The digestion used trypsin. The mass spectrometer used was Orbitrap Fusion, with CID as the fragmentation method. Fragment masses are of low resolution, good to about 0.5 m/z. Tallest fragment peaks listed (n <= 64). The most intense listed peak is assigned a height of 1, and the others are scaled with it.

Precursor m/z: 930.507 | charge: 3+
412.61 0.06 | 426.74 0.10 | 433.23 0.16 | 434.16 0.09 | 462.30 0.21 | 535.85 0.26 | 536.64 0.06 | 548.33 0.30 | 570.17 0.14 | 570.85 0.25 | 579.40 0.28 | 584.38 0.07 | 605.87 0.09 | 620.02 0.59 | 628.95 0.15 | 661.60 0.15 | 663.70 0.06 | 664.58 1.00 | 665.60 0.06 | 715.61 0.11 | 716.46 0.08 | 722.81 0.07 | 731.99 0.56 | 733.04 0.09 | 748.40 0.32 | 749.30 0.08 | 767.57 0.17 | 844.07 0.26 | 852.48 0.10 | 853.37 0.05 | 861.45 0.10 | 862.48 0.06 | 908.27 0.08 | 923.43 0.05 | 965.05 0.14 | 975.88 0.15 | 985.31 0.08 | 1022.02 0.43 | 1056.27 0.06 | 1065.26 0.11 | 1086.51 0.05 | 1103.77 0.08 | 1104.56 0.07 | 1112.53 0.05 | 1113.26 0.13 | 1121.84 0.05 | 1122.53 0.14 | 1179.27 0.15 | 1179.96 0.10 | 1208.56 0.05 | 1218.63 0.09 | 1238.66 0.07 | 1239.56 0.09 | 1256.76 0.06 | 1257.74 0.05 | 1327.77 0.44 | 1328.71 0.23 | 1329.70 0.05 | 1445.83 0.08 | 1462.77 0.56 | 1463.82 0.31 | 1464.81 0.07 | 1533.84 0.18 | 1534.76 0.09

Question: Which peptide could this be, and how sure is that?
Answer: [TMT6plex]-IQIMHAFSVAPFDQNLSIDGK[TMT6plex], confident

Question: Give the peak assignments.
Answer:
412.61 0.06 [?] | 426.74 0.10 [b5^2] | 433.23 0.16 [y2] | 434.16 0.09 [?] | 462.30 0.21 [b6^2] | 535.85 0.26 [b7^2] | 536.64 0.06 [?] | 548.33 0.30 [y3] | 570.17 0.14 [?] | 570.85 0.25 [?] | 579.40 0.28 [b8^2] | 584.38 0.07 [b3] | 605.87 0.09 [?] | 620.02 0.59 [?] | 628.95 0.15 [b9^2] | 661.60 0.15 [?] | 663.70 0.06 [?] | 664.58 1.00 [b10^2] | 665.60 0.06 [?] | 715.61 0.11 [?] | 716.46 0.08 [?] | 722.81 0.07 [y11-18^2] | 731.99 0.56 [y11^2] | 733.04 0.09 [?] | 748.40 0.32 [y5] | 749.30 0.08 [y5+i] | 767.57 0.17 [y12^2] | 844.07 0.26 [b13^2] | 852.48 0.10 [b5] | 853.37 0.05 [b5+i] | 861.45 0.10 [y6] | 862.48 0.06 [y6+i] | 908.27 0.08 [b14^2] | 923.43 0.05 [b6] | 965.05 0.14 [b15^2] | 975.88 0.15 [?] | 985.31 0.08 [?] | 1022.02 0.43 [b16^2] | 1056.27 0.06 [b17-18^2] | 1065.26 0.11 [b17^2] | 1086.51 0.05 [?] | 1103.77 0.08 [y18^2 or y8] | 1104.56 0.07 [?] | 1112.53 0.05 [b18-18^2] | 1113.26 0.13 [?] | 1121.84 0.05 [b18^2] | 1122.53 0.14 [?] | 1179.27 0.15 [b19^2] | 1179.96 0.10 [?] | 1208.56 0.05 [?] | 1218.63 0.09 [y9] | 1238.66 0.07 [b9-18] | 1239.56 0.09 [?] | 1256.76 0.06 [b9] | 1257.74 0.05 [b9+i] | 1327.77 0.44 [b10] | 1328.71 0.23 [b10+i] | 1329.70 0.05 [?] | 1445.83 0.08 [y11-17] | 1462.77 0.56 [y11] | 1463.82 0.31 [y11+i] | 1464.81 0.07 [?] | 1533.84 0.18 [y12] | 1534.76 0.09 [y12+i]

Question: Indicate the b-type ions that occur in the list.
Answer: b3, b5, b6, b7, b8, b9, b10, b13, b14, b15, b16, b17, b18 and b19.